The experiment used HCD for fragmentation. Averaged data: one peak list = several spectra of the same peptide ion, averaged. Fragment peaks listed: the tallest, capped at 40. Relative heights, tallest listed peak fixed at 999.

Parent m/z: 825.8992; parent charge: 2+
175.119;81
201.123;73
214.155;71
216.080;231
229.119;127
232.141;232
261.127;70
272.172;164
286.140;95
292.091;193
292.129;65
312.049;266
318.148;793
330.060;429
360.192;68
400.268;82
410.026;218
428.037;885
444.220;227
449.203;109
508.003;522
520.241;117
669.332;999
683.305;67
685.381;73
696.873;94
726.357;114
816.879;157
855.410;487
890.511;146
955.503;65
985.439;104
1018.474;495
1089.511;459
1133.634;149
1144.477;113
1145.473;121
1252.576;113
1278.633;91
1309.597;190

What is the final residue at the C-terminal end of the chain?
That is arginine (R).

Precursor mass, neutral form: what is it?
1649.784 Da [(m/z − 1.00728) × 2].

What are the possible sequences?
IDLGYAYWPQPDGR
Confidence in the match: 99%

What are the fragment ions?
175.119	y1
201.123	a2
229.119	b2
232.141	y2
286.140	int. DLG
292.129	int. GYA
444.220	y4
449.203	int. DLGY
669.332	y6
855.410	y7
1018.474	y8
1089.511	y9
1252.576	y10
1309.597	y11